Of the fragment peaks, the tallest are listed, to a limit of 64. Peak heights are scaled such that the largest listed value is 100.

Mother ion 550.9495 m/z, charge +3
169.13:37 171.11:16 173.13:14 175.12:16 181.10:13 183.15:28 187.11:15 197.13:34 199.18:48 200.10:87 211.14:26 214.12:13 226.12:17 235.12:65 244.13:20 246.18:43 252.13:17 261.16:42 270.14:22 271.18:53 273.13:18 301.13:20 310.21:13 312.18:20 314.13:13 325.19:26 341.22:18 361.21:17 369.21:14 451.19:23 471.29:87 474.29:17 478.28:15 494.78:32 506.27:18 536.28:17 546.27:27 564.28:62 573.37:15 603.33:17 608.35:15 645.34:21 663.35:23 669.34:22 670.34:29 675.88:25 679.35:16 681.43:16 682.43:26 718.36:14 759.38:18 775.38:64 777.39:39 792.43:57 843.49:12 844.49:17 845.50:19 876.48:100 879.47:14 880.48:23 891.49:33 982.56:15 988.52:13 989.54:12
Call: HPSEIVNVGDEIDVK, confident, 99%
PTMs: none
Elemental formula: C71H115N19O26
Theoretical neutral mass: 1649.8261 Da
Explained intensity: 27%
Cleavages seen: 11 of 14
Stretches of unproven order: H1-P2, S3-E4, V14-K15
Matched peaks:
  246.18 y2
  361.21 y3
  474.29 y4
  603.33 y5
  718.36 y6
  775.38 y7
  235.12 b2
  451.19 b4
  564.28 b5
  663.35 b6
  777.39 b7
  546.27 b5-H2O
  645.34 b6-H2O
  759.38 b7-H2O
  536.28 a5
  314.13 internal PSE
Looks chimeric with: AAGVPTAVHYPIPLNK (3+, m/z 549.98): b3 200.10, y2 261.16, y4 471.29, y6 681.43, y7 844.49

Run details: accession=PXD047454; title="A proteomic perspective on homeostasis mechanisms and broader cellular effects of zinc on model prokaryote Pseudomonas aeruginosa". Taxonomy: Pseudomonas aeruginosa PAO1. The sample: material: cells; medium: M9 minimal medium; time: 16 h (mid-log phase). Peptides were generated by digestion with trypsin. Spectrometer: Q Exactive.